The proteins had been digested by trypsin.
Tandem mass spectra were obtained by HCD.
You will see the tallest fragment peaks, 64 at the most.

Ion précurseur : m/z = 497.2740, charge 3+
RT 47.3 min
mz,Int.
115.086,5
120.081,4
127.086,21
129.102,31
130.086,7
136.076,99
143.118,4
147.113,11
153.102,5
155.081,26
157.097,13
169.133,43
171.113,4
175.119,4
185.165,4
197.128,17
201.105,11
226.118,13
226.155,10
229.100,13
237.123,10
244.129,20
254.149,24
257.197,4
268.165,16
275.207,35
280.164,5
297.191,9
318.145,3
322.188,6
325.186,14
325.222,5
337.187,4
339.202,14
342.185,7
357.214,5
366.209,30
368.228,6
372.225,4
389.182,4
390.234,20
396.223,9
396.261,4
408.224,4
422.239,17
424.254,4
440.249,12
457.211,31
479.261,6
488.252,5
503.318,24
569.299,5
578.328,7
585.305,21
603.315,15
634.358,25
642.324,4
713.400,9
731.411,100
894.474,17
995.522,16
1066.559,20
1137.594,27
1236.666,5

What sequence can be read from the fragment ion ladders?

The precursor is at m/z 497.2740, its charge is 3+, and its neutral mass is 1488.800 Da.

Beginning at water plus a proton (19.018), read the y ions from the C-terminus:
y1 147.113: +128.095 = K
y2 275.207: +128.094 = K
y3 390.234: +115.027 = a mass that would fit D
y4 503.318: +113.084 = L/I
y5 634.358: +131.040 = M
y6 731.411: +97.053 = P
y7 894.474: +163.063 = Y
y8 995.522: +101.048 = T
y9 1066.559: +71.037 = A
y10 1137.594: +71.035 = A
y11 1236.666: +99.072 = V
Step from the final y ion to the whole peptide (MH+): 253.14 = a gap, perhaps P + R

The b ions, taken from the N-terminus, build up from a proton (1.007):
b 157.097: +156.090 = a gap, perhaps R, or G + V
b 254.149: +97.052 = P
b 424.254: +170.105 = a gap, perhaps A + V, or G + L/I

So far the sequence reads [156.090]PVAATYPML[115.027]KK, with masses in place of the unread parts. Read L as L or I.

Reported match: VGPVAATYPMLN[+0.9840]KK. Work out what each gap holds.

- VG: calculated 156.090, observed 156.090
- N[+0.9840]: calculated 115.027, observed 115.027
Whole peptide: calculated 1488.801 Da, measured 1488.800.

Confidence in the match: 0.99
Ion assignments:
| m/z | ion |
|---|---|
| 147.113 | y1 |
| 275.207 | y2 |
| 390.234 | y3 |
| 503.318 | y4 |
| 634.358 | y5 |
| 731.411 | y6 |
| 366.209 | y6 2+ |
| 894.474 | y7 |
| 995.522 | y8 |
| 1066.559 | y9 |
| 1137.594 | y10 |
| 569.299 | y10 2+ |
| 1236.666 | y11 |
| 157.097 | b2 |
| 254.149 | b3 |
| 424.254 | b5 |
| 130.086 | y1-NH3 |
| 257.197 | y2-H2O |
| 372.225 | y3-H2O |
| 578.328 | b7-H2O |
| 129.102 | a2 |
| 226.155 | a3 |
| 396.261 | a5 |
| 127.086 | internal GP-CO |
| 143.118 | internal VA-CO |
| 155.081 | internal GP |
| 169.133 | internal PV-CO |
| 171.113 | internal VA |
| 197.128 | internal PV |
| 201.105 | internal PM-CO |
| 229.100 | internal PM |
| 244.129 | internal N[+0.9840]K |
| 268.165 | internal PVA |
| 325.186 | internal GPVA |
| 339.202 | internal PVAA |
| 342.185 | internal PML |
| 357.214 | internal LN[+0.9840]K |
| 440.249 | internal PVAAT |
| 457.211 | internal PMLN[+0.9840] |
| 488.252 | internal MLN[+0.9840]K |
| 585.305 | internal PMLN[+0.9840]K |
| 603.315 | internal PVAATY |
| 136.076 | immonium Y |